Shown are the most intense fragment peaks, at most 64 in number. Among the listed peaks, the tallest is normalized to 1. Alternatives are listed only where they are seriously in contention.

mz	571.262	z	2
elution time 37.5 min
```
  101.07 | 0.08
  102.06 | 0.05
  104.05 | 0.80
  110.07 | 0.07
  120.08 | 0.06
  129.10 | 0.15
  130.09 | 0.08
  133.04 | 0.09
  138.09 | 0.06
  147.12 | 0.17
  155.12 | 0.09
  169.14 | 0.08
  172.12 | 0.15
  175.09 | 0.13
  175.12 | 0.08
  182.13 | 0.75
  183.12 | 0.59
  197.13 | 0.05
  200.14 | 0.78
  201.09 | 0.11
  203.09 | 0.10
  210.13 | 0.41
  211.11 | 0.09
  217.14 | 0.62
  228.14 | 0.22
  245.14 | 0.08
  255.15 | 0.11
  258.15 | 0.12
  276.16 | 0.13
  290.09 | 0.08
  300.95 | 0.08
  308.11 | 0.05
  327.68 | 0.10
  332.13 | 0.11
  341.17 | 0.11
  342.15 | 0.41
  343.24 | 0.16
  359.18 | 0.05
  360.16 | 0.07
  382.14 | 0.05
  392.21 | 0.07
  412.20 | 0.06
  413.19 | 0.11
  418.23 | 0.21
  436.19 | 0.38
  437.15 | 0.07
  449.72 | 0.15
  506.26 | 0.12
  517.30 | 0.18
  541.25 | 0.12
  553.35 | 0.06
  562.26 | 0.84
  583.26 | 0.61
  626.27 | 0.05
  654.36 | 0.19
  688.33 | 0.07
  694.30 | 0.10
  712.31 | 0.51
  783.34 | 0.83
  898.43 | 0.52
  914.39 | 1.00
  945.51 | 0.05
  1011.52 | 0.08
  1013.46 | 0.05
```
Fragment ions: 147.12 y1 | 276.16 y2 | 436.19 y3 | 583.26 y4 | 712.31 y5 | 783.34 y6 | 914.39 y7 | 1013.46 y8 | 228.14 b2 | 359.18 b3 | 129.10 y1-H2O | 130.09 y1-NH3 | 258.15 y2-H2O | 694.30 y5-H2O | 210.13 b2-H2O | 211.11 b2-NH3 | 341.17 b3-H2O | 342.15 b3-NH3 | 412.20 b4-H2O | 413.19 b4-NH3 | 541.25 b5-H2O | 688.33 b6-H2O | 101.07 a1 | 200.14 a2 | 562.26 prec-H2O^2+ | 175.09 internal-MA-CO | 201.09 internal-AE | 203.09 internal-MA | 290.09 internal-C(cam)E | 308.11 internal-FC(cam) | 332.13 internal-MAE | 102.06 imm. E | 104.05 imm. M | 120.08 imm. F | 133.04 imm. C(cam)
Call: QVMAEFC(cam)EK
Confidence: 99%
Calculated mass: 1140.4944 Da
Matched intensity: 65%
Protein: Cytidine deaminase (CKN69_09740, A0A5F0MD99)
Residues: 79-87
Protein's organism: Carnobacterium divergens
Neutral mass: 1140.509 Da
Residues the ladder does not order: none
Probably co-isolated: MIDEHVGWR, charge 2, m/z 571.78; its peaks: 175.12 y1 | 245.14 b2 | 360.16 b3 | 418.23 y3 | 517.30 y4 | 626.27 b5 | 654.36 y5 | 898.43 y7 | 1011.52 y8

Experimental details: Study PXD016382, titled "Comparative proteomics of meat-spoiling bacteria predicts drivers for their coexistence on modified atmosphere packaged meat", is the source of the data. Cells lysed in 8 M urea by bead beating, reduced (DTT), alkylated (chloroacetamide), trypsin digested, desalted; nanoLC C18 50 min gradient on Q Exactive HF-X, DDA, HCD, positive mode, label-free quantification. Conditions of this sample: material: bacterial cells; medium: meat simulation medium; time: exponential growth phase. The enzyme used for digestion was trypsin. Instrument: Q Exactive HF-X, HCD.